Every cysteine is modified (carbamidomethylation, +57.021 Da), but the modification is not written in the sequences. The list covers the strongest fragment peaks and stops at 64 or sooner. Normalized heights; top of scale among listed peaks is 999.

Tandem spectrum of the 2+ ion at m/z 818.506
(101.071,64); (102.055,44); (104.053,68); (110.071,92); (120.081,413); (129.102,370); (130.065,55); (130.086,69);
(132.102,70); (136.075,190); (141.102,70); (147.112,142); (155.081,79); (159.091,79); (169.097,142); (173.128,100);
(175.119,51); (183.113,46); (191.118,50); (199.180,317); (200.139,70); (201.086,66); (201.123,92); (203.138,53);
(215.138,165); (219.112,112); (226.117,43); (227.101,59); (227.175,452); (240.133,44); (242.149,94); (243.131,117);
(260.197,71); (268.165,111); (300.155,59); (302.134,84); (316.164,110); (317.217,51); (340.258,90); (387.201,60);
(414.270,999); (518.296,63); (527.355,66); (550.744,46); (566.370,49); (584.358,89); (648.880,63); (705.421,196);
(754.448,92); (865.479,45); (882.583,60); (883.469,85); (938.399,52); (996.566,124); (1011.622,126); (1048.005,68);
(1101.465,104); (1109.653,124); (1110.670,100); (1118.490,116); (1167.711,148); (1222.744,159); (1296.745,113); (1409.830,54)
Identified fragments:
147.112: y_1
260.197: y_2
317.217: y_3
414.270: y_4
527.355: y_5
882.583: y_8
1011.622: y_9
1110.670: y_10
1167.711: y_11
584.358: y_11 2+
1296.745: y_12
648.880: y_12 2+
1409.830: y_13
705.421: y_13 2+
227.175: b_2
340.258: b_3
996.566: b_9
1109.653: b_10
1222.744: b_11
129.102: y_1-H2O
130.086: y_1-NH3
199.180: a_2
155.081: internal PG
215.138: internal LE-CO
243.131: internal LE
268.165: internal IPG
300.155: internal LEG
102.055: E immonium
Peptide: LLLEGVENKLIPGLK
Probability: 0.99
Modified residues: none
Chemical formula: C76H134N18O21
Calculated monoisotopic mass: 1634.9971 Da
Explained intensity: 60%
Cleavages seen: 12 of 14
From protein: Long-chain-fatty-acid--CoA ligase 1 (ACSL1, P33121)
Residues whose order the peaks leave open: N8-K9

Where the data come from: Species: Homo sapiens. Conditions of this sample: material: ejaculated spermatozoa. Protease for the digest: trypsin. MS/MS fragmentation: HCD.